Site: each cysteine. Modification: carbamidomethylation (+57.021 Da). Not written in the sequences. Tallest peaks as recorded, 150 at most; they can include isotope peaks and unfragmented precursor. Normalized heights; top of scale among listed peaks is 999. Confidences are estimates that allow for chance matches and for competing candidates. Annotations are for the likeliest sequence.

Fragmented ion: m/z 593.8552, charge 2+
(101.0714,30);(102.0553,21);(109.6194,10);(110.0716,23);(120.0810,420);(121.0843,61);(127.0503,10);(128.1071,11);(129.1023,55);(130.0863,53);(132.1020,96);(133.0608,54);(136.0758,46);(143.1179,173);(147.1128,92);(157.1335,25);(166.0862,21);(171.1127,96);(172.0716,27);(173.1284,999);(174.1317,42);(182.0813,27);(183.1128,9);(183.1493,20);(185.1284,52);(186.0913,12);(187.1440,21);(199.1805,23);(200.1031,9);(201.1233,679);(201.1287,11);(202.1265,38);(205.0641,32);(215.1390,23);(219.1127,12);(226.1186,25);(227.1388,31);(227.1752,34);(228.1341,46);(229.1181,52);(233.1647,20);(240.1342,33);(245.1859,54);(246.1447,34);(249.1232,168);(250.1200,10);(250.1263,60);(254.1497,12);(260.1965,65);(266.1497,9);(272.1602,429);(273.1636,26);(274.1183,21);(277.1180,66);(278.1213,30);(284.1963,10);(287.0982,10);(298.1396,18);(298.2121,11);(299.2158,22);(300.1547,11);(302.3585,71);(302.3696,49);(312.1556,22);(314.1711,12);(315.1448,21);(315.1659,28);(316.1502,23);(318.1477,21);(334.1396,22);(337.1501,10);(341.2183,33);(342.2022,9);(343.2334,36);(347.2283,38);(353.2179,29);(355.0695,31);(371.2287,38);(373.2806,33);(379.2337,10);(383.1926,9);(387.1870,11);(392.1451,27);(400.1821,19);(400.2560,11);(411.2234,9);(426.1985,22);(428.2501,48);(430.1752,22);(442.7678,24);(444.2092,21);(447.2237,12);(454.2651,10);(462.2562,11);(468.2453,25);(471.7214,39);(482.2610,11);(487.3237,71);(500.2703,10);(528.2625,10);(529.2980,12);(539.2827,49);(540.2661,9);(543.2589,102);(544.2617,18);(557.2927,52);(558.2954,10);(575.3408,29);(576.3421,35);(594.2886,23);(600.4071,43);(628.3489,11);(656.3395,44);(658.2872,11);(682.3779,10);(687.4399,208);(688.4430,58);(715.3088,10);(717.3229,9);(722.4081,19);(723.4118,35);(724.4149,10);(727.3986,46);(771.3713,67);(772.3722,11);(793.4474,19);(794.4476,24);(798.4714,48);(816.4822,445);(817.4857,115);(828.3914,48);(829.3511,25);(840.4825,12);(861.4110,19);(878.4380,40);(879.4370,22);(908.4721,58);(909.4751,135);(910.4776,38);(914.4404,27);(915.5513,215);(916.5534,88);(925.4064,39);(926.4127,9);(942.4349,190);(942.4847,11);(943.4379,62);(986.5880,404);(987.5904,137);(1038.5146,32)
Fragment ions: 147.1128 is y1 +K, 260.1965 is y2 +I, 373.2806 is y3 +L, 487.3237 is y4 +N, 600.4071 is y5 +L, 687.4399 is y6 +S, 816.4822 is y7 +E, 915.5513 is y8 +V, 986.5880 is y9 +A, 201.1233 is b2 +SL, 272.1602 is b3 +A, 371.2287 is b4 +V, 500.2703 is b5 +E, 129.1023 is y1-H2O, 130.0863 is y1-NH3, 798.4714 is y7-H2O, 183.1128 is b2-H2O, 254.1497 is b3-H2O, 353.2179 is b4-H2O, 482.2610 is b5-H2O, 682.3779 is b7-H2O, 173.1284 is a2, 343.2334 is a4, 143.1179 is internal-AV-CO, 157.1335 is internal-LA-CO, 171.1127 is internal-AV, 185.1284 is internal-LA, 199.1805 is internal-LI-CO, 227.1752 is internal-LI, 228.1341 is internal-LN, 229.1181 is internal-VE, 284.1963 is internal-LAV, 298.1396 is internal-VES-H2O, 300.1547 is internal-AVE, 315.1659 is internal-SLN, 316.1502 is internal-VES, 341.2183 is internal-LNL, 387.1870 is internal-AVES, 428.2501 is internal-SLNL, 444.2092 is internal-ESLN, 102.0553 is Imm-E, 174.1317 is a2 isotope, 202.1265 is b2 isotope, 273.1636 is b3 isotope, 688.4430 is y6 isotope, 817.4857 is y7 isotope, 916.5534 is y8 isotope, 987.5904 is y9 isotope
Proposed sequence: SLAVESLNLIK (confidence 99%)
Modified residues: none | Elemental formula: C53H95N13O17 | Calculated monoisotopic mass: 1185.6969 Da | Error: -0.9 ppm | Share of listed intensity explained: 59% | Bonds covered: 9 of 10

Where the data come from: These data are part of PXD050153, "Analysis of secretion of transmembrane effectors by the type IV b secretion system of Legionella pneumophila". This sample is of Legionella pneumophila origin. The digest was prepared with trypsin. Spectra were acquired by HCD fragmentation; the instrument was Q Exactive.